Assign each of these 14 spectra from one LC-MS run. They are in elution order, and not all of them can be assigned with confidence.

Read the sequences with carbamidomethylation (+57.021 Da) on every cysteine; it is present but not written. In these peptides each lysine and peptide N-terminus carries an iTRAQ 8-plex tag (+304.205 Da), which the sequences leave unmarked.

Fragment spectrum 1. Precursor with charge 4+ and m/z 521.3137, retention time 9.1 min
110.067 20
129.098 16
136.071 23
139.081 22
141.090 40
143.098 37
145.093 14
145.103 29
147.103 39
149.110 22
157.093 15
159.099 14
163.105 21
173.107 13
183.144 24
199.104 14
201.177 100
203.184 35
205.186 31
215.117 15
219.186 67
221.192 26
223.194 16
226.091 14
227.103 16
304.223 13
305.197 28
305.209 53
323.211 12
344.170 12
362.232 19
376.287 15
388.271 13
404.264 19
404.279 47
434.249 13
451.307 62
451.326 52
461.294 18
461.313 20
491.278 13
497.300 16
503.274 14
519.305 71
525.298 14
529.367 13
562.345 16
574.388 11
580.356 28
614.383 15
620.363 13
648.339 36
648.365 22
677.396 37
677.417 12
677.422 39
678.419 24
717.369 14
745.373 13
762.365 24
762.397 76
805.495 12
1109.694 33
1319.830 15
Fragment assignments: y1 at 451.326; y2 at 580.356; y3 at 677.417; y4 at 1109.694; y6 at 1319.830; b1 at 404.279; b2 at 519.305; b3 at 648.339; b4 at 762.397; y2-H2O at 562.345; b4-NH3 at 745.373; a1 at 376.287; a3 at 620.363; intact tag at 305.209; y3 13C at 678.419
Sequence: VDENPIKPEK picked at isotope +1
Confidence in the match: 0.95
Not ruled out: none in contention
Matched intensity: 30%

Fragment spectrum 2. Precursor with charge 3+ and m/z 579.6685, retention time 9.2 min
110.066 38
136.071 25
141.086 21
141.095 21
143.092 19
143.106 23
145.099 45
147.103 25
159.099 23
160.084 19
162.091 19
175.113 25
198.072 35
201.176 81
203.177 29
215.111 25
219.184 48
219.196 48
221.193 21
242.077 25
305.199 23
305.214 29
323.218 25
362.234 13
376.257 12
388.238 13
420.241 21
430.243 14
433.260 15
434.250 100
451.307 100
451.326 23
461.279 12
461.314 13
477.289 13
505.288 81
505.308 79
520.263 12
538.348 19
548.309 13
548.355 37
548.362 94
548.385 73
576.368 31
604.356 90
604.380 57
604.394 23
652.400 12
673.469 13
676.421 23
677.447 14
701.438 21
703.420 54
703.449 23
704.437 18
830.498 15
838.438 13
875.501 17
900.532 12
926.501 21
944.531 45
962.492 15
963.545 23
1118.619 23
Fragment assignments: y1 at 451.307; y2 at 548.362; y4 at 676.421; b1 at 434.250; b2 at 505.288; b3 at 604.356; b4 at 703.420; b7 at 962.492; a2 at 477.289; a3 at 576.368
Sequence: EAVVN(deam)GSVGAPK
Confidence in the match: 0.95
Not ruled out: none in contention
Precursor mass error: -5.3 ppm; Matched intensity: 30%

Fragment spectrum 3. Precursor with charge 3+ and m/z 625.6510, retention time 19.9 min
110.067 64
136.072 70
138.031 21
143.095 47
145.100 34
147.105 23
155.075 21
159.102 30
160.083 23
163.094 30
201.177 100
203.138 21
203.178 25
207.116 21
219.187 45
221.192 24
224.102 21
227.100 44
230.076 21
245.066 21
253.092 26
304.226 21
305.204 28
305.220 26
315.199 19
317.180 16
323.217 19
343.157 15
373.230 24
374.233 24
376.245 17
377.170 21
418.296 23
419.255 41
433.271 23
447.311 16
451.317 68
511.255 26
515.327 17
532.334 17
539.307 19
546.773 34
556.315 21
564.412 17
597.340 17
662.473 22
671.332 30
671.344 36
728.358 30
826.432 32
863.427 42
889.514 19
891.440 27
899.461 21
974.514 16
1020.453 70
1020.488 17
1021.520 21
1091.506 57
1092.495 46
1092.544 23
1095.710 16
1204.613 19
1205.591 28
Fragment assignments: y2 at 203.138; b1 at 419.255; b2 at 556.315; b3 at 671.344; b4 at 728.358; b5 at 891.440; b6 at 1020.453; b7 at 1091.506; b8 at 1204.613; a5 at 863.427
Sequence: NHDGYEALPSGPELA picked at isotope +1
Confidence in the match: 0.99
Not ruled out: none in contention
Matched intensity: 19%; From protein: Calcium-transporting ATPase (Ahy_A03g015502, A0A445E0J4); Protein positions: 1025-1039; Taxon: Arachis hypogaea

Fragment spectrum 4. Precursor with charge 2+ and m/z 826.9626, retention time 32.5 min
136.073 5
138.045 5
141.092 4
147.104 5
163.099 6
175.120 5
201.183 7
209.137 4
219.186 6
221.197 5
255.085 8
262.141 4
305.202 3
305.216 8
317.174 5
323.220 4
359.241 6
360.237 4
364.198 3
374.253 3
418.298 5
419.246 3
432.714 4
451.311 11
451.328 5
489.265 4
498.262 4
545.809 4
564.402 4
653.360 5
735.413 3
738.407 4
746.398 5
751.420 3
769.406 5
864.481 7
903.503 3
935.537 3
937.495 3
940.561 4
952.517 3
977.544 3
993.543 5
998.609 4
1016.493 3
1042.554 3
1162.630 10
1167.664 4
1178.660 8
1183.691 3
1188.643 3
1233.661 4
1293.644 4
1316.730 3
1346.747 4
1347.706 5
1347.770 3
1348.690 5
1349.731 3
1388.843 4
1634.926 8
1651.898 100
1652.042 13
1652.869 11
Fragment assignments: y1 at 175.120; y3 at 359.241; y7 at 864.481; y10 at 1162.630; y11 at 1233.661; b8 at 1178.660; b10-NH3 at 1347.706; imm Y at 136.073; intact tag at 305.216
Sequence: NAGIQNLYDAIR picked at isotope +1
Confidence in the match: 0.60
Not ruled out: none in contention

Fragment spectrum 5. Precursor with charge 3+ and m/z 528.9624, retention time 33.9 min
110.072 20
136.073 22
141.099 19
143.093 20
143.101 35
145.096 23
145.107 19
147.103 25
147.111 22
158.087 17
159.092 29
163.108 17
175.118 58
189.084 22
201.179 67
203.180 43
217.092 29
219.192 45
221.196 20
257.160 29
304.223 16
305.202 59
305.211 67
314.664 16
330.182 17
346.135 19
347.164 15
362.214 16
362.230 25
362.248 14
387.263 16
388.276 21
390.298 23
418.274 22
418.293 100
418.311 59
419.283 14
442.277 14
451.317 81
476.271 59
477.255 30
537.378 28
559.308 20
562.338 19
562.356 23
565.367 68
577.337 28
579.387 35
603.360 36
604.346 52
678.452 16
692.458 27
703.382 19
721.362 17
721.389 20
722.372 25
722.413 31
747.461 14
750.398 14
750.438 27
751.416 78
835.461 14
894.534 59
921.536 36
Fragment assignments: y1 at 175.118; b1 at 362.230; b2 at 476.271; b5 at 721.389; y2-NH3 at 257.160; b3-H2O at 559.308; intact tag at 305.211
Sequence: GNTSGIFSELVR picked at isotope +1
Confidence in the match: 0.20
Not ruled out: GN(deam)TSGIFSELVR (0.05)
Either deamidation, or the instrument picked a heavier isotope.

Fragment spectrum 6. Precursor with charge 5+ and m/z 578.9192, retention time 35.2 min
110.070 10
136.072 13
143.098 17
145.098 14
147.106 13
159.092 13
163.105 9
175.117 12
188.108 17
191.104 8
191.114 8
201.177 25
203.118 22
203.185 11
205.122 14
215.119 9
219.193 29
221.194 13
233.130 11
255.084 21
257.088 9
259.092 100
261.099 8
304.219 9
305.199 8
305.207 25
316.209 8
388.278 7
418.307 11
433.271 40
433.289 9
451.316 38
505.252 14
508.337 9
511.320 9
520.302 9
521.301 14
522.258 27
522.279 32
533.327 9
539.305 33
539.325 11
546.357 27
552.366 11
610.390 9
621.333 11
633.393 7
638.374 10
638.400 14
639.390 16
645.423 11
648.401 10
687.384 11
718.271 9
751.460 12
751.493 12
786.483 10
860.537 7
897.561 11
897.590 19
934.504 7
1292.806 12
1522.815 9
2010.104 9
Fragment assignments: y1 at 175.117; y4 at 522.258; y5 at 621.333; b1 at 433.271; b2 at 546.357; b3 at 645.423; b7 at 1292.806; b14 at 2010.104; b7-NH3(2+) at 638.400
Sequence: QLVASGKPDN(deam)FGGEFLVPSYR
Confidence in the match: 0.50
Not ruled out: QLVASGKPDNFGGEFLVPSYR picked at isotope +1 (0.35)
Either deamidation, or the instrument picked a heavier isotope.

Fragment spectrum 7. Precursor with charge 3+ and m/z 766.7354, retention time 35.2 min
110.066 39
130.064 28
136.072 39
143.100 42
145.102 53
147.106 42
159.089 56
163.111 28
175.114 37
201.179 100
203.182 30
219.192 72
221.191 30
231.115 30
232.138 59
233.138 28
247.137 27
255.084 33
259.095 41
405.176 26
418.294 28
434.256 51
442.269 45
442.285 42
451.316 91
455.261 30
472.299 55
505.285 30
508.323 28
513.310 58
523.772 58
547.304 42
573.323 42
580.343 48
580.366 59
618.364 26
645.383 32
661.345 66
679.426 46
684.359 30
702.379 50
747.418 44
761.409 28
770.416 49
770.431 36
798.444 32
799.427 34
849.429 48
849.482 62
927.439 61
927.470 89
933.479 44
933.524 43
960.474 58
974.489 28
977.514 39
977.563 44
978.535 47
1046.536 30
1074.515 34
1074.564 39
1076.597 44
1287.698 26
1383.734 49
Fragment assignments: y6 at 702.379; y8 at 977.514; b1 at 442.269; b2 at 513.310; b6 at 927.470; b7 at 1074.515; y4-NH3 at 455.261; y6-H2O at 684.359; y8-NH3 at 960.474; a7 at 1046.536
Sequence: HAQNDGFFVQFETPSLR picked at isotope +1
Confidence in the match: 0.55
Not ruled out: none in contention

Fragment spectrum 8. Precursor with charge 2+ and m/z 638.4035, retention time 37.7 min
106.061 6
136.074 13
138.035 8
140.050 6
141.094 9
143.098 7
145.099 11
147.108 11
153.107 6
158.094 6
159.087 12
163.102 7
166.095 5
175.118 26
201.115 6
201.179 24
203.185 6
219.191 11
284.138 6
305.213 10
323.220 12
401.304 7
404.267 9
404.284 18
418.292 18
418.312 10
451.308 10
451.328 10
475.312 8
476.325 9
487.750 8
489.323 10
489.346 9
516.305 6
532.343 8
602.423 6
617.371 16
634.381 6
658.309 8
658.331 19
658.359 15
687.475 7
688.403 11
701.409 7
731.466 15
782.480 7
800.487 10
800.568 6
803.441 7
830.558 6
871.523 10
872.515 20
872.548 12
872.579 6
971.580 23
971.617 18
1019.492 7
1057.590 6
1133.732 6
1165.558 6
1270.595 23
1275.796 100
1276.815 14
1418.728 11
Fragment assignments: y1 at 175.118; y5 at 701.409; y6 at 800.487; y7 at 871.523; b1 at 404.284; b2 at 475.312; b4 at 687.475; b5 at 800.568; y1-NH3 at 158.094; intact tag at 305.213
Sequence: VAVILWNR picked at isotope +1
Confidence in the match: 0.85
Not ruled out: none in contention
Matched intensity: 14%

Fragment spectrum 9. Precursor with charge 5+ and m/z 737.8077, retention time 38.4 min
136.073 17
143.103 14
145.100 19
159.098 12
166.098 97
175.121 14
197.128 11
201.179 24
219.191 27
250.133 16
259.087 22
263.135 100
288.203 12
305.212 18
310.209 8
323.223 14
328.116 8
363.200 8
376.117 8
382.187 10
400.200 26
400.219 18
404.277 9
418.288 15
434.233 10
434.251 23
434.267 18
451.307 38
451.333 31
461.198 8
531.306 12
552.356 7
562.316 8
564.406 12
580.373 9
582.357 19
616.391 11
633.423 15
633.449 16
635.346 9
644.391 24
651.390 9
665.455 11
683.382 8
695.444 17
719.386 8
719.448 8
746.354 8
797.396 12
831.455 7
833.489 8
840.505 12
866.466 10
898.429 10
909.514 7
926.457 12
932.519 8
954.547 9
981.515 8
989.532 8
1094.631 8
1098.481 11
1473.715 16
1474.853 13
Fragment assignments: y2 at 564.406; y3 at 665.455; y12(2+) at 831.455; b1 at 434.251; b2 at 531.306; b3 at 644.391; b5 at 840.505; a3 at 616.391; intact tag at 305.212
Sequence: EPIPVLPTVHYNMGGIPTNYHGEVVTIK picked at isotope +1
Confidence in the match: 0.40
Not ruled out: EPIPVLPTVHYN(deam)MGGIPTNYHGEVVTIK (0.30)
Either deamidation, or the instrument picked a heavier isotope.

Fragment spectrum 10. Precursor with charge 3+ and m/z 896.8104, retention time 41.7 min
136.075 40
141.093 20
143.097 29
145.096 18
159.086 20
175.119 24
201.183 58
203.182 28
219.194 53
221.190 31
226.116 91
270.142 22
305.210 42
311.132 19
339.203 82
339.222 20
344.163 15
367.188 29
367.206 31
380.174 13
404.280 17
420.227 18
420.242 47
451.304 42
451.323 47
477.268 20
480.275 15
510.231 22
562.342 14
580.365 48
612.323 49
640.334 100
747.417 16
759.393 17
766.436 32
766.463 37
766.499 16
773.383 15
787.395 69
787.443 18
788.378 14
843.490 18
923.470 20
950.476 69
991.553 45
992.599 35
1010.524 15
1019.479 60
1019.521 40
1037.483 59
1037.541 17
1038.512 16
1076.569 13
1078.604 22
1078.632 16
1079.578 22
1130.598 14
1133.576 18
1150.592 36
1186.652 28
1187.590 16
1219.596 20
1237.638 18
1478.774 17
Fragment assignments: y1 at 451.323; y2 at 580.365; y3 at 766.436; y5 at 991.553; y6 at 1078.604; b1 at 420.242; b2 at 477.268; b3 at 640.334; b4 at 787.395; b5 at 950.476; b6 at 1037.483; b7 at 1150.592; y2-H2O at 562.342; b6-H2O at 1019.479; b8-H2O at 1219.596; a3 at 612.323; imm Y at 136.075
Sequence: DGYFYSISASTLSPQWEK picked at isotope +1
Confidence in the match: 0.99
Not ruled out: none in contention
Matched intensity: 39%

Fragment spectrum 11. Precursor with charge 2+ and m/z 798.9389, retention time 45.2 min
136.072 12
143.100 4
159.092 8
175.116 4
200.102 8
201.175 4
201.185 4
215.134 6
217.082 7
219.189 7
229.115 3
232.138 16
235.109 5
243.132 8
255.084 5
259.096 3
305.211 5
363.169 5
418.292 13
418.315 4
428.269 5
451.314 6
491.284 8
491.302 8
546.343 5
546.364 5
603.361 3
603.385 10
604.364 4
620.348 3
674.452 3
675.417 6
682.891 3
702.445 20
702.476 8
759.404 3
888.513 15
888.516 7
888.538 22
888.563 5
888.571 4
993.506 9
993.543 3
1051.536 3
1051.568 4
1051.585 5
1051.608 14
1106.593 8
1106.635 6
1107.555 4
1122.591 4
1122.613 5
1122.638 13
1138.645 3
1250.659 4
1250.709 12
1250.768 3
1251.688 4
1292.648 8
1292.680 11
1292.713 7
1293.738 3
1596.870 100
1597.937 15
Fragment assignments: y1 at 175.116; y2 at 232.138; y7 at 759.404; y9 at 993.506; y10 at 1106.593; b1 at 491.284; b3 at 675.417; b8 at 1250.709; precursor at 1596.870; imm W at 159.092; intact tag at 305.211
Sequence: WLAYGEIIN(deam)GR
Confidence in the match: 0.70
Not ruled out: none in contention

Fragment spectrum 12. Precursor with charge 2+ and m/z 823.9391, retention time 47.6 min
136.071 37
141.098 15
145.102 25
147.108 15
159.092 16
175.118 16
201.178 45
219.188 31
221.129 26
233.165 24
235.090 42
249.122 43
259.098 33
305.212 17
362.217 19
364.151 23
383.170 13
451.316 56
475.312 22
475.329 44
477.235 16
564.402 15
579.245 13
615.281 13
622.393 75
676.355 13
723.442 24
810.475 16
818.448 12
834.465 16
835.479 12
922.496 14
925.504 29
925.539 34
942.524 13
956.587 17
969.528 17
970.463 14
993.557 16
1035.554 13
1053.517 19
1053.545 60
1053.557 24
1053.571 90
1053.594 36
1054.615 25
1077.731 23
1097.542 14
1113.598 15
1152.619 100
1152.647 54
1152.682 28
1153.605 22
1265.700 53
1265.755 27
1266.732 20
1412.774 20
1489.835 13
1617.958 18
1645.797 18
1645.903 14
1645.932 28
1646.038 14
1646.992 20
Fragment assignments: y2 at 235.090; b2 at 475.312; b3 at 622.393; b4 at 723.442; b5 at 810.475; b6 at 925.504; b7 at 1053.557; b8 at 1152.619; b9 at 1265.700; b10 at 1412.774; y3-H2O at 364.151; y4-H2O at 477.235; b7-H2O at 1035.554; intact tag at 305.212
Sequence: GLFTSDQVLFTD
Confidence in the match: 0.99
Not ruled out: none in contention
Precursor mass error: +7.9 ppm; Matched intensity: 28%

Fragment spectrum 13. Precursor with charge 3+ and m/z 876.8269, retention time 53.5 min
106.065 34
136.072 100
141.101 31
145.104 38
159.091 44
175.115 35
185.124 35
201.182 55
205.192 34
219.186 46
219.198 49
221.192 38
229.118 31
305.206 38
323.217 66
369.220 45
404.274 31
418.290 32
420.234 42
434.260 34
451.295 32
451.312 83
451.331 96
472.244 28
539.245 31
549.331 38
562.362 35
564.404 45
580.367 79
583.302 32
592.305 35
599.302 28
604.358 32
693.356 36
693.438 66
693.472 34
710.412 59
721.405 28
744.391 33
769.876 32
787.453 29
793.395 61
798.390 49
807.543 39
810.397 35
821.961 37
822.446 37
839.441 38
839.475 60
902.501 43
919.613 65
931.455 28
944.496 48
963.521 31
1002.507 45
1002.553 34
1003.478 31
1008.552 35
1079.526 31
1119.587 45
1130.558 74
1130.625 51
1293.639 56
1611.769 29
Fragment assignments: y1 at 451.312; y2 at 580.367; y3 at 693.438; y5 at 919.613; b1 at 434.260; b3 at 710.412; b4 at 839.441; b5 at 1002.507; b6 at 1130.558; b7 at 1293.639
Sequence: ELYEYQYNMGLLLIEK picked at isotope +1
Confidence in the match: 0.95
Not ruled out: ELYEYQYN(deam)MGLLLIEK (0.05)
Either deamidation, or the instrument picked a heavier isotope.
Matched intensity: 22%

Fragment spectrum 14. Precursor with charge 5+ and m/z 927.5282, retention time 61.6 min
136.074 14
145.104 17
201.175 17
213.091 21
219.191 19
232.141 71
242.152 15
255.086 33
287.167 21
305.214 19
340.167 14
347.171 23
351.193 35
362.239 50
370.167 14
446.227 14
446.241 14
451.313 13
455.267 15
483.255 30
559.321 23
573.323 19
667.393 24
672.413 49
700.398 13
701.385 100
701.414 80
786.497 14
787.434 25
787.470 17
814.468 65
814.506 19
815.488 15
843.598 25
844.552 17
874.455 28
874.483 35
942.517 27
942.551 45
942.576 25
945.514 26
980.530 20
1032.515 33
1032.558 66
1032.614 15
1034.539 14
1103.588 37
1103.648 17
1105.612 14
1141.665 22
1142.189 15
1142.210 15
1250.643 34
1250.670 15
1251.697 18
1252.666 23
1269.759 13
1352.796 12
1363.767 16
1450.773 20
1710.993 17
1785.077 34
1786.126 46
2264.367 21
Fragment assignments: y2 at 232.141; y3 at 347.171; y4 at 446.241; y5 at 559.321; y6 at 672.413; y7 at 787.434; y8 at 874.455; y9 at 945.514; y10 at 1032.515; y11 at 1103.588; y12 at 1250.643; y14 at 1450.773; b1 at 362.239; b3 at 573.323; b4 at 701.385; b5 at 814.468; b6 at 942.517; b10 at 1352.796; b11 at 1785.077; b16(2+) at 1141.665; b16-H2O at 2264.367; int QI at 242.152; int PGTNI at 483.255; imm Y at 136.074; intact tag at 305.214
Sequence: GPNQIQPSILKPDITAPGTNILAAYSLFASASDLLVDGR picked at isotope +1
Confidence in the match: 0.85
Not ruled out: GPNQIQPSILKPDITAPGTN(deam)ILAAYSLFASASDLLVDGR (0.15)
Either deamidation, or the instrument picked a heavier isotope.
Matched intensity: 48%; From protein: Subtilisin-like protease (Ahy_B04g073487, A0A444ZQI7); Protein positions: 529-567; Taxon: Arachis hypogaea

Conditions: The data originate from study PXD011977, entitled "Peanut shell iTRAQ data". Source organism: Arachis hypogaea. The sample: run type: fraction series; material: shell; extract: high-pH reversed-phase peptide fraction; itraq channels: mixed treatment conditions. The peptides result from digestion with trypsin. Spectra from TripleTOF 5600.